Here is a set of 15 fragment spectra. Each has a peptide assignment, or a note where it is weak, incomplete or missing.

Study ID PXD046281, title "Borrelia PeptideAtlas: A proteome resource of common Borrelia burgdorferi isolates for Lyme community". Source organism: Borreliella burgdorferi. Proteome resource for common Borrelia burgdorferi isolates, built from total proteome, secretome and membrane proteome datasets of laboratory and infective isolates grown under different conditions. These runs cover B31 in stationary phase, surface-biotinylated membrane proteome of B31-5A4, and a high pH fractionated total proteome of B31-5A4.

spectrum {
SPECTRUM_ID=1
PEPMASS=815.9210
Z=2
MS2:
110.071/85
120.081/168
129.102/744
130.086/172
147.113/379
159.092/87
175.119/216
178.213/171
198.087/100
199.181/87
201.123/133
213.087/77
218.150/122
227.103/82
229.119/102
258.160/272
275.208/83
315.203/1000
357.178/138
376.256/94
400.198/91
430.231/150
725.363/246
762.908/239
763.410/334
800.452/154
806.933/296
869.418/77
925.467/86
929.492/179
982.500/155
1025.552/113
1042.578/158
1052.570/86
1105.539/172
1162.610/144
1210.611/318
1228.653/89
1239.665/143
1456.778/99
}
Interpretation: [Acetyl]-WVNM[Oxidation]IESGIIDPAK
Reliability: 55%
Close rivals: [Acetyl]-W[Oxidation]VNMIESGIIDPAK 35%
The doubt is over which residue is modified.
Peaks accounted for, taking the likeliest candidate: 129.10 is y1-H2O, 130.09 is y1-NH3, 147.11 is y1, 159.09 is Imm-W, 201.12 is y2-NH3, 218.15 is y2, 315.20 is y3, 430.23 is y4, 800.45 is y8, 929.49 is y9, 1025.55 is y10-NH3, 1042.58 is y10, 1239.67 is y12-CH4SO

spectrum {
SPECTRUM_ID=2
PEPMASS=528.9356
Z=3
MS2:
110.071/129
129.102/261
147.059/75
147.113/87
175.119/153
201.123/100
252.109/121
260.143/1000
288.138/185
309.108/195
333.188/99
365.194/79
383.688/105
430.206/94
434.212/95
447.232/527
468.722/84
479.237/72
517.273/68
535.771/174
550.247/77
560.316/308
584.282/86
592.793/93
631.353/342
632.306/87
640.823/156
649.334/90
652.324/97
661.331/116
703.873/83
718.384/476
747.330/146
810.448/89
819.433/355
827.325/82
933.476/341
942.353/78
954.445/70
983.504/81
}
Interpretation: [Acetyl]-MIINHNTSAINASR isolated at M+1
Reliability: 95%
Peaks accounted for: 110.07 is Imm-H, 175.12 is y1, 252.11 is int NH, 333.19 is y3, 365.19 is int INH, 430.21 is y4-NH3, 447.23 is y4, 479.24 is int INHN, 535.77 is y10++, 560.32 is y5, 584.28 is y11-NH3++, 592.79 is y11++, 631.35 is y6, 640.82 is y12-NH3++, 649.33 is y12++, 718.38 is y7, 819.43 is y8, 933.48 is y9

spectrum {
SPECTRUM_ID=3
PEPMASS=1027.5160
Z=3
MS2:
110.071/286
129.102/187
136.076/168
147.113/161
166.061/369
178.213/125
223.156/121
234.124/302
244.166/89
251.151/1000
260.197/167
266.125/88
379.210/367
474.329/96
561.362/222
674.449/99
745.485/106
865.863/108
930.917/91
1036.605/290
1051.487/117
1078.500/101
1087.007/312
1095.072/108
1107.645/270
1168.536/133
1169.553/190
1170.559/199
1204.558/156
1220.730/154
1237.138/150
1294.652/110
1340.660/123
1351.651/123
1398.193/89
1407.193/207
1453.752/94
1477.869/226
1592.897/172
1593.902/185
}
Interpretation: IHQNN[Deamidated]GLDTENNHN[Deamidated]GSLLAGAYAISTLIK
Reliability: 65%
Close rivals: IHQNNGLDTEN[Deamidated]NHN[Deamidated]GSLLAGAYAISTLIK 15%; IHQNNGLDTENN[Deamidated]HN[Deamidated]GSLLAGAYAISTLIK 10%
The doubt is over which residue is modified.
Peaks accounted for, taking the likeliest candidate: 110.07 is Imm-H, 129.10 is y1-H2O, 136.08 is Imm-Y, 147.11 is y1, 223.16 is a2, 251.15 is b2, 260.20 is y2, 266.13 is int HQ, 379.21 is b3, 474.33 is y4, 561.36 is y5, 674.45 is y6, 745.49 is y7, 865.86 is b16-NH3++, 930.92 is b17++, 1036.61 is y10, 1051.49 is b20++, 1078.50 is b21-NH3++, 1087.01 is b21++, 1107.65 is y11, 1168.54 is b22++, 1220.73 is y12, 1237.14 is y24++, 1294.65 is y25++, 1407.19 is y27-NH3++, 1477.87 is y15, 1592.90 is y16, 1593.90 is y16 M+1

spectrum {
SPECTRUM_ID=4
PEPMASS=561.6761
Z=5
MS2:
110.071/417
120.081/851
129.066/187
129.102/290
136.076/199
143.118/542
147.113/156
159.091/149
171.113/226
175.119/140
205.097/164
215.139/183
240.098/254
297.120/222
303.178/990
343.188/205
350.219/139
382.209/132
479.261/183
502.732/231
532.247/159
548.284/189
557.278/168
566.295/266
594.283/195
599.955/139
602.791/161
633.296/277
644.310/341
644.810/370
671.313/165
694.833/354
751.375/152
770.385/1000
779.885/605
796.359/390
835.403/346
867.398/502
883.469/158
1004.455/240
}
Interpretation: none found

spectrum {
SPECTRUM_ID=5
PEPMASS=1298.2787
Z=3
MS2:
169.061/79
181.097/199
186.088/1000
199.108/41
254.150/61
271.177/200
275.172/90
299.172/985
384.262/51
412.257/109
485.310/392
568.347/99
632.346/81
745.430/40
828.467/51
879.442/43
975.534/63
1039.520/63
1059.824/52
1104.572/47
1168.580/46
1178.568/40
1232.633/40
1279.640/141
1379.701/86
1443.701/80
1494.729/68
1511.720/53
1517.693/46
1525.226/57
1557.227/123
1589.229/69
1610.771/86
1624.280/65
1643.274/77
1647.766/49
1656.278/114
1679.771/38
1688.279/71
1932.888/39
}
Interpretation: no reliable match

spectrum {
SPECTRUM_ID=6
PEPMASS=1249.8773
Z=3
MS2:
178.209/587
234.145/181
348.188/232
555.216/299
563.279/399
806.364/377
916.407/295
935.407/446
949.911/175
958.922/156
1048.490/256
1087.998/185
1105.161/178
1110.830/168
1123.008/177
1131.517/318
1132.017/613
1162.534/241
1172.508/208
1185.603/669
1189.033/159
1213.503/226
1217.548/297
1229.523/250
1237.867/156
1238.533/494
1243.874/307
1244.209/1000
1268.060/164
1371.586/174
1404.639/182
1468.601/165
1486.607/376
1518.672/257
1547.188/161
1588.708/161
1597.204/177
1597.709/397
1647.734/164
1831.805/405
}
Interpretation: NTSN[Deamidated]HTNSENLTGN[Deamidated]STKNPSENNQNLENESQNSK
Reliability: 40%
Close rivals: N[Deamidated]TSNHTNSENLTGN[Deamidated]STKNPSENNQNLENESQNSK 30%; NTSNHTN[Deamidated]SENLTGN[Deamidated]STKNPSENNQNLENESQNSK 15%; NTSNHTNSEN[Deamidated]LTGN[Deamidated]STKNPSENNQNLENESQNSK 10%
The doubt is over which residue is modified.
Peaks accounted for, taking the likeliest candidate: 234.15 is y2, 348.19 is y3, 555.22 is b5, 563.28 is y5, 806.36 is y7, 916.41 is y16++, 935.41 is y8, 949.91 is b18-H2O++, 958.92 is b18++, 1048.49 is y9, 1088.00 is y19++, 1123.01 is y20-NH3++, 1131.52 is y20++, 1132.02 is y20++ M+1, 1162.53 is y10, 1172.51 is b22++, 1189.03 is y21++, 1213.50 is b11, 1217.55 is y22++, 1229.52 is b23++, 1243.87 is precursor-H2O+++, 1244.21 is precursor-NH3+++, 1268.06 is y23++, 1371.59 is b13, 1404.64 is y12, 1468.60 is b14-H2O, 1486.61 is b14, 1518.67 is y13, 1588.71 is y29-NH3++, 1597.20 is y29++, 1597.71 is y29++ M+1, 1647.73 is y14, 1831.81 is y16

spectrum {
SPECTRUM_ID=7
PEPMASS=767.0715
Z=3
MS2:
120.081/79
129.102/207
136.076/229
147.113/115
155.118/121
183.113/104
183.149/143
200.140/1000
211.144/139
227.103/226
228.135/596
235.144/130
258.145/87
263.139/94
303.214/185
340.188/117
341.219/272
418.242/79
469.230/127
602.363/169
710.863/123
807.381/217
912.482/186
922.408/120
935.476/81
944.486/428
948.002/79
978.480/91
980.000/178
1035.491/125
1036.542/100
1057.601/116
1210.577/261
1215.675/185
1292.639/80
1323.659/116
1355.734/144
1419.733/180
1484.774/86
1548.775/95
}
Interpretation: NIIAPELEGM[Oxidation]SALN[Deamidated]QVAIDRK
Reliability: 90%
Close rivals: NIIAPELEGM[Oxidation]SALNQ[Deamidated]VAIDRK 10%
The doubt is over which residue is modified.
Peaks accounted for, taking the likeliest candidate: 129.10 is y1-H2O, 147.11 is y1, 200.14 is a2, 227.10 is int PE, 228.14 is b2, 303.21 is y2, 340.19 is int PEL, 341.22 is b3, 418.24 is y3, 469.23 is int PELE, 602.36 is y5, 935.48 is y17-H2O++, 948.00 is y18-CH4SO++, 980.00 is y18++, 1036.54 is y19++, 1057.60 is y9, 1215.68 is y11, 1355.73 is y13-CH4SO, 1419.73 is y13, 1484.77 is y14-CH4SO, 1548.78 is y14

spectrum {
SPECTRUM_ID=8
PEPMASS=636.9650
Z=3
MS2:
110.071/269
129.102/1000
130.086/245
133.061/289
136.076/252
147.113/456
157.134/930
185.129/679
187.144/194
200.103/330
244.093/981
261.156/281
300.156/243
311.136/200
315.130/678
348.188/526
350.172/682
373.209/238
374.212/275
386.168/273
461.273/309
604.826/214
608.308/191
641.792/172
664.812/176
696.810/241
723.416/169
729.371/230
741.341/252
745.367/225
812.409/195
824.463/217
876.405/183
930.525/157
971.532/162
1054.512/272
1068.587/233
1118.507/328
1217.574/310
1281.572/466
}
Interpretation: IADQAQYNQMHM[Oxidation]LSNK isolated at M+1
Reliability: 85%
Close rivals: IADQAQYNQM[Oxidation]HMLSNK isolated at M+1 10%
The doubt is over which residue is modified.
Peaks accounted for, taking the likeliest candidate: 110.07 is Imm-H, 129.10 is y1-H2O, 130.09 is y1-NH3, 136.08 is Imm-Y, 147.11 is y1, 157.13 is a2, 185.13 is b2, 200.10 is int QA, 244.09 is int DQ, 261.16 is y2, 300.16 is b3, 315.13 is int ADQ, 348.19 is y3, 386.17 is int ADQA, 461.27 is y4, 608.31 is y5, 641.79 is b11-H2O++, 696.81 is y11-NH3++, 745.37 is y6, 812.41 is y7-CH4SO, 876.41 is y7, 1054.51 is y9-CH4SO, 1118.51 is y9, 1217.57 is y10-CH4SO, 1281.57 is y10

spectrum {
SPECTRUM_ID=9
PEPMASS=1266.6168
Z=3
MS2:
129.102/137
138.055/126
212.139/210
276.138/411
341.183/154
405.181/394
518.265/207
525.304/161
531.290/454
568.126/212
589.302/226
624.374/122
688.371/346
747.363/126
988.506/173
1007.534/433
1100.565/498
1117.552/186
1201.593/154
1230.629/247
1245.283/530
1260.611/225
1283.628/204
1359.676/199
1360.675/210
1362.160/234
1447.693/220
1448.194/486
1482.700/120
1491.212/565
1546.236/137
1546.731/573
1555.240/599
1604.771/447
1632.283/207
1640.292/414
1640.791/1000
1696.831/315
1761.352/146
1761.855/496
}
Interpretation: not identified

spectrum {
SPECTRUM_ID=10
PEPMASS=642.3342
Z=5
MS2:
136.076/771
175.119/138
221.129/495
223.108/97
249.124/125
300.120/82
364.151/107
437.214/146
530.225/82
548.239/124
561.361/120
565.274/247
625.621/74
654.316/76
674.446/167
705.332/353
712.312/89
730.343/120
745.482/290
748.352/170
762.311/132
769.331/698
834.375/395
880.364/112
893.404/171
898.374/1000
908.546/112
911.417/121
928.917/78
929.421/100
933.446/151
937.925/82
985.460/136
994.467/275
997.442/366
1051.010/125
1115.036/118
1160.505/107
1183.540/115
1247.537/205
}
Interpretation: no reliable match

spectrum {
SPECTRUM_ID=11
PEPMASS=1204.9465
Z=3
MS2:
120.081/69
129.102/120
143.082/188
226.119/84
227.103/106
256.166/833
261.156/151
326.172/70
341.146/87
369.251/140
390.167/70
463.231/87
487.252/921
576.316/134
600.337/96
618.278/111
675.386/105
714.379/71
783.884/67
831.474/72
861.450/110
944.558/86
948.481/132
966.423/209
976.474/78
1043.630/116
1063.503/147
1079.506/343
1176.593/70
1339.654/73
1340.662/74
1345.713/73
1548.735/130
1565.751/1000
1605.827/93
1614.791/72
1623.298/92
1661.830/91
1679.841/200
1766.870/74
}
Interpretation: no reliable match

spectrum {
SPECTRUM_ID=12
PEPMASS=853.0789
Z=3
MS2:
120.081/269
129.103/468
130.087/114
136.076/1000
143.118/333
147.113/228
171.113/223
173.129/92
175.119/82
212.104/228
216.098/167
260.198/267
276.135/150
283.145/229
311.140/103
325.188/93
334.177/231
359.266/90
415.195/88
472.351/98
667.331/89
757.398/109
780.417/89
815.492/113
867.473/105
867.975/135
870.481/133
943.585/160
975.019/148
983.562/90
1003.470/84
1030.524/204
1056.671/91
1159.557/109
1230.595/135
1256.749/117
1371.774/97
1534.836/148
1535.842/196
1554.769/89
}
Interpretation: unidentified

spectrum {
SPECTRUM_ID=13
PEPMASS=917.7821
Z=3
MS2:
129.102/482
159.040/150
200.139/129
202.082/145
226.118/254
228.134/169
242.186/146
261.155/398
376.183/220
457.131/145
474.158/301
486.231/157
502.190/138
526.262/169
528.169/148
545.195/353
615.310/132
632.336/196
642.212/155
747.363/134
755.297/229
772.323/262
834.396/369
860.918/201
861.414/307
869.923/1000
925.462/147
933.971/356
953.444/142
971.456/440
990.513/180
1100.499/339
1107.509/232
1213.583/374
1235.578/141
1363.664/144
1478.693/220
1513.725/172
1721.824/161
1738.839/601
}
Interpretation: [Acetyl]-DSN[Deamidated]NANILKPQSNVLEHSDQKDNK
Reliability: 50%
Close rivals: [Acetyl]-DSNN[Deamidated]ANILKPQSNVLEHSDQKDNK 50%
The doubt is over which residue is modified.
Peaks accounted for, taking the likeliest candidate: 129.10 is y1-H2O, 200.14 is int NI-CO, 202.08 is int SN, 226.12 is int PQ, 228.13 is int NI, 242.19 is int LK, 261.16 is y2, 376.18 is y3, 486.23 is y8++, 526.26 is int PQSNV, 615.31 is y5-NH3, 632.34 is y5, 747.36 is y6, 834.40 is y7, 860.92 is y15-H2O++, 861.41 is y15-NH3++, 869.92 is y15++, 925.46 is y16-NH3++, 933.97 is y16++, 953.44 is y8-H2O, 971.46 is y8, 990.51 is y17++, 1100.50 is y9, 1213.58 is y10, 1513.73 is y13, 1721.82 is y15-NH3, 1738.84 is y15

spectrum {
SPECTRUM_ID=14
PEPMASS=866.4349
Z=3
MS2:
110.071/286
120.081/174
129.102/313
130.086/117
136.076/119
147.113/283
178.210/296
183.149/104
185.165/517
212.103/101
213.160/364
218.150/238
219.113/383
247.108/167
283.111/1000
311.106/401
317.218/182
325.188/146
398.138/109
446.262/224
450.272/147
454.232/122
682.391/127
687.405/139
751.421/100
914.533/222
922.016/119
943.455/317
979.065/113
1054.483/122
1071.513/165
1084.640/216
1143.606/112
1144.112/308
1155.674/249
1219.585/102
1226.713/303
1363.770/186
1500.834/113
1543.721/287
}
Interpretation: M[Oxidation]YSDEIDIIHHAAGLGGIGAIEVAK isolated at M+1
Reliability: 90%
Peaks accounted for: 110.07 is Imm-H, 129.10 is y1-H2O, 130.09 is y1-NH3, 136.08 is Imm-Y, 147.11 is y1, 218.15 is y2, 247.11 is b2-CH4SO, 283.11 is a2, 311.11 is b2, 317.22 is y3, 398.14 is b3, 446.26 is y4, 682.39 is y15++, 687.41 is y7, 914.53 is y10, 1084.64 is y12, 1143.61 is y23++, 1144.11 is y23++ M+1, 1155.67 is y13, 1226.71 is y14, 1363.77 is y15, 1500.83 is y16

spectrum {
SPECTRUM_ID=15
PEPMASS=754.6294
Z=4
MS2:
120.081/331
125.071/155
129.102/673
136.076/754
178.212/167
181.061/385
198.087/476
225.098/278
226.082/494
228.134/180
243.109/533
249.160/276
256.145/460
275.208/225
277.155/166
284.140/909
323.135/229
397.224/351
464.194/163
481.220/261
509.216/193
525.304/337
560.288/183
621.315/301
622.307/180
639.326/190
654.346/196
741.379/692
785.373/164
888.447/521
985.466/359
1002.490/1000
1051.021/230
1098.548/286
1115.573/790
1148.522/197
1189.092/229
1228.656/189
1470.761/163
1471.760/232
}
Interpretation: QNPWIYLNEEEKNQILNFSESYKK isolated at M+1
Reliability: 65%
Close rivals: QNPWIYLN[Deamidated]EEEKNQILNFSESYKK 15%; QNPWIYLNEEEKN[Deamidated]QILNFSESYKK 5%
Peaks accounted for, taking the likeliest candidate: 120.08 is Imm-F, 129.10 is y1-H2O, 136.08 is Imm-Y, 225.10 is b2-H2O, 226.08 is b2-NH3, 228.13 is int LN, 243.11 is b2, 249.16 is int IY-CO, 256.15 is int PW-CO, 275.21 is y2, 277.16 is int IY, 284.14 is int PW, 323.14 is b3-NH3, 397.22 is int PWI, 509.22 is b4-NH3, 525.30 is y4, 560.29 is int PWIY, 621.32 is b5-H2O, 639.33 is b5, 654.35 is y5, 741.38 is y6, 888.45 is y7, 985.47 is y8-NH3, 1002.49 is y8, 1098.55 is y9-NH3, 1115.57 is y9, 1228.66 is y10, 1470.76 is y12, 1471.76 is y12 M+1